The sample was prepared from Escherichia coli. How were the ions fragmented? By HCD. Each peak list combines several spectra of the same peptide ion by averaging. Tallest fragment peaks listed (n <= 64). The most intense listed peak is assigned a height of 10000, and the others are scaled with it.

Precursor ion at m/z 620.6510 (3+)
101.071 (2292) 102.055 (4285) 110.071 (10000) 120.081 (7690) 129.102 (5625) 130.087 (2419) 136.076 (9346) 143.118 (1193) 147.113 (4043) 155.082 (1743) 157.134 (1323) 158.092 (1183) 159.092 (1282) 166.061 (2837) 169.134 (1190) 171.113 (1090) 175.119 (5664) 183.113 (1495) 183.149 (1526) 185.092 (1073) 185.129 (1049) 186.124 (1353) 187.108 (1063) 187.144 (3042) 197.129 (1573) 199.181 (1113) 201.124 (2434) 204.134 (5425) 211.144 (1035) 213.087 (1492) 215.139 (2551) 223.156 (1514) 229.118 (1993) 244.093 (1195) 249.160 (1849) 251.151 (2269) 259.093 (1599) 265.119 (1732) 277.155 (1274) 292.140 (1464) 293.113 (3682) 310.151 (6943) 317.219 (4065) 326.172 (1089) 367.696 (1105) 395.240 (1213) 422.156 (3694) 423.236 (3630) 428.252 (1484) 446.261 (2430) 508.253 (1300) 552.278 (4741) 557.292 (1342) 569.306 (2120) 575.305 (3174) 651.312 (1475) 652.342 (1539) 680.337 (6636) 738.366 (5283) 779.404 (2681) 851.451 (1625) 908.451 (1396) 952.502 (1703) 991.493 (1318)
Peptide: ATHIEQVETLYEELGK - 0.99
Modified residues: none; Elemental formula: C82H130N20O29; Calculated monoisotopic mass: 1858.9313 Da; Backbone bonds with an ion: 13 of 15; Protein match: UPF0250 protein YbeD (ybeD, P0A8J4); Position in protein: 64-79; Residues whose order the peaks leave open: A1-H3
Fragment assignments:
y1: 147.113
y2: 204.134
y3: 317.219
y4: 446.261
y5: 575.305
y6: 738.366
y7: 851.451
y8: 952.502
b3: 310.151
b4: 423.236
b5: 552.278
b6: 680.337
b7: 779.404
b8: 908.451
y1-H2O: 129.102
y1-NH3: 130.087
y2-H2O: 186.124
y2-NH3: 187.108
y4-H2O: 428.252
y5-H2O: 557.292
b2-H2O: 155.082
b3-H2O: 292.140
b9-H2O: 991.493
a4: 395.240
a6: 652.342
internal LG-CO: 143.118
internal LG: 171.113
internal TL-CO: 187.144
internal TL-H2O: 197.129
internal VE-CO: 201.124
internal TL: 215.139
internal HI-CO: 223.156
internal VE: 229.118
internal LY-CO: 249.160
internal HI: 251.151
internal EE: 259.093
internal YE-CO: 265.119
internal LY: 277.155
internal YE: 293.113
internal YEE: 422.156
internal HIEQ: 508.253
immonium Q: 101.071
immonium E: 102.055
immonium H: 110.071
immonium Y: 136.076